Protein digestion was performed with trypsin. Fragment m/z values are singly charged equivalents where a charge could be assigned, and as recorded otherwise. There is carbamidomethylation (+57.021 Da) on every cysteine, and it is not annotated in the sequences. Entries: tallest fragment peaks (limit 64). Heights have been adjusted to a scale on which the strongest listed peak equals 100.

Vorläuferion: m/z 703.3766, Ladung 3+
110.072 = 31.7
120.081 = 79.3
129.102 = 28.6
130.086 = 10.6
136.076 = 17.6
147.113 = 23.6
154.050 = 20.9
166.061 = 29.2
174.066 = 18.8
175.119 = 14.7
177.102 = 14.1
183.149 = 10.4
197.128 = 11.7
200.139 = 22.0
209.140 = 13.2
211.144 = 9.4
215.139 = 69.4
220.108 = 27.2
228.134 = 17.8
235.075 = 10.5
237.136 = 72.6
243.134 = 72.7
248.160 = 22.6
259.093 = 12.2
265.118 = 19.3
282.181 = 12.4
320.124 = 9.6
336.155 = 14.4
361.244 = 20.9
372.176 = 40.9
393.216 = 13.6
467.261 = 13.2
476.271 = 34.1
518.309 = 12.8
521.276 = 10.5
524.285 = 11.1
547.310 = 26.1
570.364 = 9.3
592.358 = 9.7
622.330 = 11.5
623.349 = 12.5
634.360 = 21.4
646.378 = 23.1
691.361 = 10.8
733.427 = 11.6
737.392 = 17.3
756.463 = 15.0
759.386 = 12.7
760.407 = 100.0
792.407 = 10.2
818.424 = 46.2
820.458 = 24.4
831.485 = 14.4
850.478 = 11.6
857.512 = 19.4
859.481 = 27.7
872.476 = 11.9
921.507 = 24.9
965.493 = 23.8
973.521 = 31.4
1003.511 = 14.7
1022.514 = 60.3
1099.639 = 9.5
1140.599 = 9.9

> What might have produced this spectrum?
1) VHPLAGQGVNLGFGDVADLTK | 0.99

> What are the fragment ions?
m/z 110.072: immonium H
m/z 120.081: immonium F
m/z 129.102: y1-H2O
m/z 130.086: y1-NH3
m/z 147.113: y1
m/z 183.149: internal PL-CO
m/z 197.128: internal LT-H2O
m/z 200.139: internal NL-CO
m/z 209.140: a2
m/z 211.144: internal PL
m/z 215.139: internal LT
m/z 228.134: internal NL
m/z 237.136: b2
m/z 248.160: y2
m/z 282.181: internal PLA
m/z 320.124: internal FGD
m/z 361.244: y3
m/z 467.261: internal PLAGQ
m/z 476.271: y4
m/z 518.309: b5
m/z 524.285: internal PLAGQG
m/z 547.310: y5
m/z 646.378: y6
m/z 760.407: b8
m/z 818.424: y8
m/z 831.485: a9
m/z 859.481: b9
m/z 965.493: y9
m/z 973.521: b10
m/z 1022.514: y10

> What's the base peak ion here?
Ion b8 is the peak at m/z 760.407: the first 8 residues (VHPLAGQG), charge 1+.